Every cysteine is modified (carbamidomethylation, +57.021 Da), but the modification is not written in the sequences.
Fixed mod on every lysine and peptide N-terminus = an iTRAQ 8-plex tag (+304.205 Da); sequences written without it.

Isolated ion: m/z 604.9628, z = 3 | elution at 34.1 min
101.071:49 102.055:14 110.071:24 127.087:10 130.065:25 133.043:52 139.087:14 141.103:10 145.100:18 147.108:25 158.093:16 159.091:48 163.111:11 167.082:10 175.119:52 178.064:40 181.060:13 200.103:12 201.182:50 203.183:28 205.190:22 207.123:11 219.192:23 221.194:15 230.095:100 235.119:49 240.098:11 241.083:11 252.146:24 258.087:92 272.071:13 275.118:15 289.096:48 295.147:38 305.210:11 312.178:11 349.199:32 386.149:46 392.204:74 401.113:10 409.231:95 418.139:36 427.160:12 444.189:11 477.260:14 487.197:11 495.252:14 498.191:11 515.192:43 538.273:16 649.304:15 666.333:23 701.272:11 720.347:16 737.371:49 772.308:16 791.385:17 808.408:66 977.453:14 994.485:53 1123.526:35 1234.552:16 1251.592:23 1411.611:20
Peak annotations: {"175.119": "y1", "312.178": "y2", "409.231": "y3", "538.273": "y4", "666.333": "y5", "737.371": "y6", "808.408": "y7", "994.485": "y8", "1123.526": "y9", "1251.592": "y10", "1411.611": "y11", "158.093": "y1-NH3", "392.204": "y3-NH3", "649.304": "y5-NH3", "720.347": "y6-NH3", "791.385": "y7-NH3", "977.453": "y8-NH3", "1234.552": "y10-NH3", "418.139": "internal-CQE", "444.189": "internal-QEW", "101.071": "imm Q", "102.055": "imm E", "110.071": "imm H", "133.043": "imm C(cam)", "159.091": "imm W"}
Best hit: PCQEWAAQEPHR
Conf.: very high
Precursor error: -0.8 ppm; Explained intensity: 47%; Bond coverage: 11 of 11; From protein: Plasminogen (PLG, A0A452E7A0); Protein positions: 508-519; Species: Capra hircus; Neutral mass: 1811.867 Da; Specificity: one end was not made by the enzyme; Order not shown by the fragments: none

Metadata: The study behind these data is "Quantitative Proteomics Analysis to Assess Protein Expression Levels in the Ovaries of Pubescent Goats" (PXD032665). The sample was sourced from Capra hircus. Protein digestion was performed with trypsin. Which instrument? Q Exactive HF.